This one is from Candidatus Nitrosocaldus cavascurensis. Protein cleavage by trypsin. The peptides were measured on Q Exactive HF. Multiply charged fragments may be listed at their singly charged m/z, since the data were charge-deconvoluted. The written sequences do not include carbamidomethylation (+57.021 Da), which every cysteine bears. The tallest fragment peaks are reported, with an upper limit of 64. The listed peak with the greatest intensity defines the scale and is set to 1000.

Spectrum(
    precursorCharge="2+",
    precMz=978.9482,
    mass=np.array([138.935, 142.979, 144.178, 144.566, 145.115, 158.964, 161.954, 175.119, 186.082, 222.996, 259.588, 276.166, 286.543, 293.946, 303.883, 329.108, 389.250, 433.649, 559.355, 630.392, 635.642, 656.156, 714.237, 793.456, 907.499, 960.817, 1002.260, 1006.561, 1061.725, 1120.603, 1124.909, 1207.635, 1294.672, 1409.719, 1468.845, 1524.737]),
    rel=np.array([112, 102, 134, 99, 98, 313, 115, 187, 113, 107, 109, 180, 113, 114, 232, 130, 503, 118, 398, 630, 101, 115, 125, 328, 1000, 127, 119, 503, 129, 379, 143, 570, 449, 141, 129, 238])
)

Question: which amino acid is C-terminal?
R (arginine).

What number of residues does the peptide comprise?
Number of residues: 19.

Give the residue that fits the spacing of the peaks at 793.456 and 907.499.
Observed 114.043, residue mass 114.043, matched to asparagine (N).

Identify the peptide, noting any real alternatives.
SSDGSDNSSNVNYAGILTR
Confidence in the match: near certain
Lower-ranked matches: -

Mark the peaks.
175.119: y1 | 276.166: y2 | 389.250: y3 | 559.355: y5 | 630.392: y6 | 793.456: y7 | 907.499: y8 | 1006.561: y9 | 1120.603: y10 | 1207.635: y11 | 1294.672: y12 | 329.108: b4-H2O

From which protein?
Aspartyl/glutamyl-tRNA(Asn/Gln) amidotransferase subunit B (gatB, A0A2K5AQK2), residues 385 to 403.

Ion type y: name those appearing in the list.
y1, y2, y3, y5, y6, y7, y8, y9, y10, y11 and y12.